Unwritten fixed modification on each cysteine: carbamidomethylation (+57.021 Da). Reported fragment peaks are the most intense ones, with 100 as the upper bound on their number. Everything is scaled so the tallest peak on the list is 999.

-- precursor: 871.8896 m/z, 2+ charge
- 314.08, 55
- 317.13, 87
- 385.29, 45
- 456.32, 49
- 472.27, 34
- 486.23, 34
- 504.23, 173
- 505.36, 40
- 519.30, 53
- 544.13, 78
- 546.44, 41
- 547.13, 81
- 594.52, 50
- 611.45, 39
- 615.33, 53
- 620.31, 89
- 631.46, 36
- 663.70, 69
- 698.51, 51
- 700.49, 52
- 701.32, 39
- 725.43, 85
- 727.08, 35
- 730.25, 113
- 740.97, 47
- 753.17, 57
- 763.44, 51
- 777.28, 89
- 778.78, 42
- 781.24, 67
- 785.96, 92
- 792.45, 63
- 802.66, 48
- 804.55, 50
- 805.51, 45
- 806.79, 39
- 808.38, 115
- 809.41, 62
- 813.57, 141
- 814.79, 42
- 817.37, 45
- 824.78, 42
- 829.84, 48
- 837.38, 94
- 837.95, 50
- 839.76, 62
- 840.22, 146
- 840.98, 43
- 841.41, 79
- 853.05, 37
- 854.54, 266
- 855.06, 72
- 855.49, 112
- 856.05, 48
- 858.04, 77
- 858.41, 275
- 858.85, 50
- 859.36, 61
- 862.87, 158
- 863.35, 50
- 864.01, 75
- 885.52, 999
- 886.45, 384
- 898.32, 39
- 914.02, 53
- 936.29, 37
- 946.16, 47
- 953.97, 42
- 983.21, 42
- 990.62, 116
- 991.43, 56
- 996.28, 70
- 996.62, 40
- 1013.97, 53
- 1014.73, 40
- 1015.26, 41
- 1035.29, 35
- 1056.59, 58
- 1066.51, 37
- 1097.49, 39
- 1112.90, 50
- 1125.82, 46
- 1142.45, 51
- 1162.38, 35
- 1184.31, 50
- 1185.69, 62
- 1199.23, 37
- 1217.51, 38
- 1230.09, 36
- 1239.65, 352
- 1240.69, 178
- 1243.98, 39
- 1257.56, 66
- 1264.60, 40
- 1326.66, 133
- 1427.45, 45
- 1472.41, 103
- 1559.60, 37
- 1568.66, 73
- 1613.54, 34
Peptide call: ATEDSPEQPEDQVAAR
How sure: 99%
Other contenders: none
Chemical formula: C70H111N21O31; Protein's organism: Prymnesium parvum; Measured neutral mass: 1741.765 Da
Annotation:
y3	317.13
b5-H2O	486.23
b5	504.23
b5 isotope	505.36
y11++	620.31
b7	730.25
y14++	785.96
b8	858.41
precursor-H2O++	862.87
y8	885.52
y8 isotope	886.45
b10-H2O	1066.51
y11	1239.65
y11 isotope	1240.69
y12	1326.66
b15	1568.66

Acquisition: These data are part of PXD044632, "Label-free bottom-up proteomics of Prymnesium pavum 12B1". organism=Prymnesium parvum. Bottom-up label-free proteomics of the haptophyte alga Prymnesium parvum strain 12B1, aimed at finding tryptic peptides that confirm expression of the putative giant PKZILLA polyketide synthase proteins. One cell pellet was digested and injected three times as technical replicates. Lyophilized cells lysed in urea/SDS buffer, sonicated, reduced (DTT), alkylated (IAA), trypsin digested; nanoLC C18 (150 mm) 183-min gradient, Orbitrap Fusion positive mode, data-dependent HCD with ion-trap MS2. Sample details: strain: 12B1; material: lyophilized cell pellet; extract: tryptic peptides (urea/SDS lysate). Digestion: trypsin. The instrument was Orbitrap Fusion, and the fragmentation method was CID. Low-resolution MS/MS; allow 0.5 m/z on fragment masses.